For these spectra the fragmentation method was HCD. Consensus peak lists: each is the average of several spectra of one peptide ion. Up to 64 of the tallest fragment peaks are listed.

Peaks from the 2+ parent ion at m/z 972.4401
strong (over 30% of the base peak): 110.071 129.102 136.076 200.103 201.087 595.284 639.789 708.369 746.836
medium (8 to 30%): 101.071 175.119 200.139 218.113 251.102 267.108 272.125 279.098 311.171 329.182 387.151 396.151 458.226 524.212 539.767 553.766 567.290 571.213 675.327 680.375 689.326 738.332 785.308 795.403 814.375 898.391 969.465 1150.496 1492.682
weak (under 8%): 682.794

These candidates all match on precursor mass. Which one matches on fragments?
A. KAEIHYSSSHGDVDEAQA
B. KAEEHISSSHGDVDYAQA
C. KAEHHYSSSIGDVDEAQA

Candidate B, KAEEHISSSHGDVDYAQA. How many b and y ions does each candidate match? 3 for A, 13 for B and 3 for C.

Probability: 99%
Peak assignments:
- y2, 218.113
- b2, 200.139
- b3, 329.182
- b4, 458.226
- b5, 595.284
- b6, 708.369
- b7, 795.403
- b9, 969.465
- b10^2+, 553.766
- b12^2+, 639.789
- b13^2+, 689.326
- b14, 1492.682
- b14^2+, 746.836
- y2-18, 200.103
- y2-17, 201.087
- y3-17, 272.125
- b3-18, 311.171
- b14-17^2+, 738.332
- a5, 567.290
- a6, 680.375
- internal DY-28, 251.102
- internal EH, 267.108
- internal DY, 279.098
- internal GDVD, 387.151
- internal EEH, 396.151
- imm(Q), 101.071
- imm(H), 110.071
- imm(Y), 136.076